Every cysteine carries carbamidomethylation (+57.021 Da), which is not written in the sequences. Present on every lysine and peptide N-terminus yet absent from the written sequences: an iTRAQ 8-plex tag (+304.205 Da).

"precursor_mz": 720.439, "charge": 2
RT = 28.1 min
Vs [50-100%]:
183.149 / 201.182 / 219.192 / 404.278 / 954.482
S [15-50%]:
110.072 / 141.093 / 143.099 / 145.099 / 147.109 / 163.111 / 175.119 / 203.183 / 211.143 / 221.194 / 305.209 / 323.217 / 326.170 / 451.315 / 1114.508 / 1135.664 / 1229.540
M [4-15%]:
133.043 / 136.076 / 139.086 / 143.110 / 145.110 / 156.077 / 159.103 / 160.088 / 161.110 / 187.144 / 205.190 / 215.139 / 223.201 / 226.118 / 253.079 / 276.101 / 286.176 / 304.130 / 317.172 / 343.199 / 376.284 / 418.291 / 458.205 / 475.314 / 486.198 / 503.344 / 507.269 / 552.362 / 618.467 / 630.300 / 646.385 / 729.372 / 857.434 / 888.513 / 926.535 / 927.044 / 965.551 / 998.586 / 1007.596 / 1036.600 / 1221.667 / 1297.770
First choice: VAGNLETK (90%)
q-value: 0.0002; Species: Penaeus vannamei; Neutral mass: 1438.863 Da; Order taken from the database: G3-N4, L5-E6
Assignments: b1+ 404.278, tag ion 305.209, y1+ 451.315, b2+ 475.314, y7+ 1036.600, y2+ 552.362, b6+ 888.513, b4+ 646.385, a1+ 376.284, y6+ 965.551

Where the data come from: Organism of origin: Penaeus vannamei. Sample details: material: hepatopancreas; treatment: white spot syndrome virus infection; time: 12 h post infection. The proteins underwent trypsin digestion. Mass spectrometer used: Q Exactive HF.